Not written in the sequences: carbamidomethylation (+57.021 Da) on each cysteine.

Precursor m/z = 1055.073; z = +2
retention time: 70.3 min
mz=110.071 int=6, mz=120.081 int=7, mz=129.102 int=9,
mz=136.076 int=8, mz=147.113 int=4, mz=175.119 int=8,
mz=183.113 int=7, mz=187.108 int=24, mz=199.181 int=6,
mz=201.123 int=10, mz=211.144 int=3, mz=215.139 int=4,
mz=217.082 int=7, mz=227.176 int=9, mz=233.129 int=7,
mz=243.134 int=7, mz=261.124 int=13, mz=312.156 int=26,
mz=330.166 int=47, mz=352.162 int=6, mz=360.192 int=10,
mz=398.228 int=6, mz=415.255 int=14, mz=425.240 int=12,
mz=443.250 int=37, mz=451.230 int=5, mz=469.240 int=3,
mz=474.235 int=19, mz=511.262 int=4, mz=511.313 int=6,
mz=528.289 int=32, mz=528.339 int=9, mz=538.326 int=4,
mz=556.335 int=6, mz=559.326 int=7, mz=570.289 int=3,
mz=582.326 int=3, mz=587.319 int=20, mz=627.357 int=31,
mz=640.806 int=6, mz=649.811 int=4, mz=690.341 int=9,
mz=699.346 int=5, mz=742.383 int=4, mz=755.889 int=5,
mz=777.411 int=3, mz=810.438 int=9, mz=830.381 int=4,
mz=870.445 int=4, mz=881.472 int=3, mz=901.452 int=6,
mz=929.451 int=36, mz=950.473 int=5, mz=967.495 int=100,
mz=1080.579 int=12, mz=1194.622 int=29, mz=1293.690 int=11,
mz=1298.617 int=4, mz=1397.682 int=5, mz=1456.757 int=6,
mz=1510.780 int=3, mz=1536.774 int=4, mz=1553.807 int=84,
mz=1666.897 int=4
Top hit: LSELLPYVNIPQDVPANAR (high, 99%)
Modifications: none; Chemical formula: C95H153N25O29; Monoisotopic mass: 2108.1266 Da; Backbone bonds with an ion: 14 of 18; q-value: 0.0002; Measured neutral mass: 2108.131 Da; Termini: one end was not made by the enzyme
Identified fragments:
m/z 136.076: Imm-Y
m/z 175.119: y1
m/z 183.113: b2-H2O
m/z 199.181: int. LL-CO
m/z 201.123: b2
m/z 211.144: int. LP
m/z 215.139: int. EL-CO
m/z 217.082: int. SE
m/z 227.176: int. LL
m/z 233.129: int. PY-CO
m/z 243.134: int. EL
m/z 261.124: int. PY
m/z 312.156: b3-H2O
m/z 330.166: b3
m/z 360.192: int. PYV
m/z 415.255: a4
m/z 425.240: b4-H2O
m/z 443.250: b4
m/z 474.235: int. PYVN
m/z 511.262: y5-NH3
m/z 528.289: y5
m/z 528.339: a5
m/z 538.326: b5-H2O
m/z 556.335: b5
m/z 587.319: int. PYVNI
m/z 627.357: y6
m/z 742.383: y7
m/z 777.411: y14^2
m/z 870.445: y8
m/z 950.473: y9-NH3
m/z 967.495: y9
m/z 1080.579: y10
m/z 1194.622: y11
m/z 1293.690: y12
m/z 1456.757: y13
m/z 1536.774: y14-NH3
m/z 1553.807: y14
m/z 1666.897: y15

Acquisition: Enzyme: trypsin. Spectra were acquired by HCD fragmentation; the instrument was Orbitrap Exploris 480.